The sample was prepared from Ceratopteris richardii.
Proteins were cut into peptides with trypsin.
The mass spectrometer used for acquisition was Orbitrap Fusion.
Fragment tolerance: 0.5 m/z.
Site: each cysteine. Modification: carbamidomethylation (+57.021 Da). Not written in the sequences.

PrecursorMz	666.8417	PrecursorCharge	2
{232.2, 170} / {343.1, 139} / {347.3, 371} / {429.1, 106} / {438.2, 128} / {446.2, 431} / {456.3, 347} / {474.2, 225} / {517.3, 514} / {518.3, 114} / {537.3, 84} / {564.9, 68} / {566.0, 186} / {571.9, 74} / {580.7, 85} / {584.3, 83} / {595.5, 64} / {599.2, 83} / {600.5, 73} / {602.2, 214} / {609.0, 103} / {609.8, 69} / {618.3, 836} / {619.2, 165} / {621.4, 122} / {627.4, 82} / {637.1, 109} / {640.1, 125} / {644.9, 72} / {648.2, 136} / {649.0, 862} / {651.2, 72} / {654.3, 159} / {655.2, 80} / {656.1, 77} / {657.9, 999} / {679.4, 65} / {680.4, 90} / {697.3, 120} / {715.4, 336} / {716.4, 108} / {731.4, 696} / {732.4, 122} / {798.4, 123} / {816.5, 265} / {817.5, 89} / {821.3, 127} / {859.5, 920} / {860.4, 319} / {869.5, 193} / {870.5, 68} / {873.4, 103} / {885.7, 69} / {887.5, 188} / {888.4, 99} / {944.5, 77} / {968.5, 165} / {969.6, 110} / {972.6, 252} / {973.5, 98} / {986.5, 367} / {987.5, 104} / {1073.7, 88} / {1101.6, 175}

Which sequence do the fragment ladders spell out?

With m/z 666.8417 and charge 2+, the precursor has a neutral mass of 1331.669 Da.

y series from the C-terminal end, starting value H2O + H+ (19.018):
y2 232.2: +213.2 = a gap (could be G + R, or N + V, in either order)
y3 347.3: +115.1 = D
y4 446.2: +98.9 = V
y5 517.3: +71.1 = A
y6 618.3: +101.0 = T
y7 731.4: +113.1 = L/I
y8 859.5: +128.1 = K/Q
y9 972.6: +113.1 = L/I
y10 1073.7: +101.1 = T
Going from the last y ion to the whole peptide (MH+): 259.0 = a gap (could be C(+57.02) + V, or K/Q + M, in either order)

Starting from a proton (1.007), the b series reads from the N-terminus:
b? 474.2: +473.2 = a stretch that the mass alone does not identify
b? 602.2: +128.0 = K/Q
b? 715.4: +113.2 = L/I
b? 816.5: +101.1 = T
b? 887.5: +71.0 = A
b? 986.5: +99.0 = V
b? 1101.6: +115.1 = D
Whole peptide (MH+, less water) minus the last b ion: 213.1 = a gap (could be G + R, or N + V, in either order)

So far the sequence reads {259.0}TL(K/Q)LTAVD{213.2}, with masses in place of the unread parts. L is written for L/I.

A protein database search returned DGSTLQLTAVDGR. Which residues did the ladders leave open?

The gap of 259.0 is DGS, calculated 259.080.
The gap of 213.2 is GR, calculated 213.123.
Peptide mass: 1331.668 Da (calculated).

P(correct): 99%
Explained peaks: 232.2 [y(2)]; 343.1 [b(4)-H2O]; 347.3 [y(3)]; 446.2 [y(4)]; 456.3 [b(5)-H2O]; 474.2 [b(5)]; 517.3 [y(5)]; 518.3 [y(5) M+1]; 537.3 [y(10)(2+)]; 571.9 [y(11)-H2O(2+)]; 584.3 [b(6)-H2O]; 602.2 [b(6)]; 618.3 [y(6)]; 619.2 [y(6) M+1]; 657.9 [prec-H2O(2+)]; 697.3 [b(7)-H2O]; 715.4 [b(7)]; 716.4 [b(7) M+1]; 731.4 [y(7)]; 732.4 [y(7) M+1]; 798.4 [b(8)-H2O]; 816.5 [b(8)]; 817.5 [b(8) M+1]; 859.5 [y(8)]; 860.4 [y(8) M+1]; 887.5 [b(9)]; 888.4 [b(9) M+1]; 968.5 [b(10)-H2O]; 969.6 [b(10)-H2O M+1]; 972.6 [y(9)]; 973.5 [y(9) M+1]; 986.5 [b(10)]; 987.5 [b(10) M+1]; 1073.7 [y(10)]; 1101.6 [b(11)]